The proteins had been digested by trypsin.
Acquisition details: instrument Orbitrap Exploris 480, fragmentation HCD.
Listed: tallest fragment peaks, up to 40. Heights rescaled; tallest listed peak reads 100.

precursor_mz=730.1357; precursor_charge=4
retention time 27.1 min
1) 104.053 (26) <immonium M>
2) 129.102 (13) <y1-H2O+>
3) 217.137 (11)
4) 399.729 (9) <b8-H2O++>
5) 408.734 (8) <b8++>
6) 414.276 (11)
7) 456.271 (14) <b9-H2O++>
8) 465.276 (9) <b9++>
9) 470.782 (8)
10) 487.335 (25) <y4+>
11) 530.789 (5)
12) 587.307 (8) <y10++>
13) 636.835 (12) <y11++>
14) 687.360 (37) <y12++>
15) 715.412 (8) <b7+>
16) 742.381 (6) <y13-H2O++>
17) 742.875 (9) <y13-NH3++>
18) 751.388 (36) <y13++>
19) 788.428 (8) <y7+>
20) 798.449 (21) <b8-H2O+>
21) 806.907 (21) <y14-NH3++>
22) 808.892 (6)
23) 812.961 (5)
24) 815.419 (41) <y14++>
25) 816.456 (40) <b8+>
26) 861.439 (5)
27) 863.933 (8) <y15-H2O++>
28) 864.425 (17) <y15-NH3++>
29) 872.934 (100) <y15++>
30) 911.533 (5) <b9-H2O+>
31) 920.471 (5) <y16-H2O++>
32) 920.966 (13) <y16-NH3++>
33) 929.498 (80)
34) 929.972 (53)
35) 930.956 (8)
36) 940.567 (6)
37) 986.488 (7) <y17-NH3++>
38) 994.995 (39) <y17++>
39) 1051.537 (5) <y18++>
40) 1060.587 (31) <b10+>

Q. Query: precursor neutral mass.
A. A neutral mass of 2916.514 Da follows from (m/z − 1.00728) × 4.

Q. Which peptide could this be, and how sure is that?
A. IGFKPTATLMIDQQTVNRDGEDARLK, probability 99%